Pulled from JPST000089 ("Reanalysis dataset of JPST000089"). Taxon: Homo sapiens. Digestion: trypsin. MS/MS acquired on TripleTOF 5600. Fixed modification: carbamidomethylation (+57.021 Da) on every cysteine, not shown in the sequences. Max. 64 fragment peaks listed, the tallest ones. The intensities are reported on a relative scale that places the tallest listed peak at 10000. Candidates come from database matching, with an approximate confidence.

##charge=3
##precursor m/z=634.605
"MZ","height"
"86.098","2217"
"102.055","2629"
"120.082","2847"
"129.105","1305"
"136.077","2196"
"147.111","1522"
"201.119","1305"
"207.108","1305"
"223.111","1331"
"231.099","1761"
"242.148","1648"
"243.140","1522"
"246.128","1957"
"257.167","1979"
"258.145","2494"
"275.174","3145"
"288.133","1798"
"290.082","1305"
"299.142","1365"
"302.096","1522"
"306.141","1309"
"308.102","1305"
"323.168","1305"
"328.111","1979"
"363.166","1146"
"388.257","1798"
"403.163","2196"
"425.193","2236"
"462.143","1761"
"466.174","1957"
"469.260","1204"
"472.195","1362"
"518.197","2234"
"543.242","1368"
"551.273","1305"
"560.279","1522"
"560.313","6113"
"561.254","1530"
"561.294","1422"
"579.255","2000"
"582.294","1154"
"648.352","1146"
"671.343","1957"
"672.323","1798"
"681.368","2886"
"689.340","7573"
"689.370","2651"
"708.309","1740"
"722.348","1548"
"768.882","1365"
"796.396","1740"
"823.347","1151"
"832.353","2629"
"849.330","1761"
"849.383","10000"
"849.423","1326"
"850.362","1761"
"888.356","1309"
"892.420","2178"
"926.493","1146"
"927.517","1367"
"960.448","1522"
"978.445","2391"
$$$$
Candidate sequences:
- ASFCLEDTECEGDIQK (0.99)
Modified residues: only the fixed ones
Calculated mass: 1900.7819 Da
Explained intensity: 62%
Protein's organism: Homo sapiens
Observed mass: 1900.793 Da
Order taken from the database: A1-F3, G12-D13
Peaks accounted for: 86.10 [immonium L/I], 102.06 [immonium E], 120.08 [immonium F], 129.11 [y1-H2O], 147.11 [y1], 231.10 [internal-TE], 242.15 [internal-IQ], 243.14 [y4-H2O++], 258.15 [y2-NH3], 275.17 [y2], 288.13 [b3-H2O], 290.08 [internal-EC], 302.10 [internal-EGD], 306.14 [b3], 308.10 [internal-FC], 388.26 [y3], 403.16 [internal-CLE], 425.19 [y7++], 466.17 [b4], 518.20 [internal-CLED], 551.27 [a5], 560.31 [y5], 561.25 [b5-H2O], 579.26 [b5], 671.34 [y6-H2O], 672.32 [y6-NH3], 689.34 [y6], 708.31 [b6], 823.35 [b7], 832.35 [y7-NH3], 849.38 [y7], 978.45 [y8]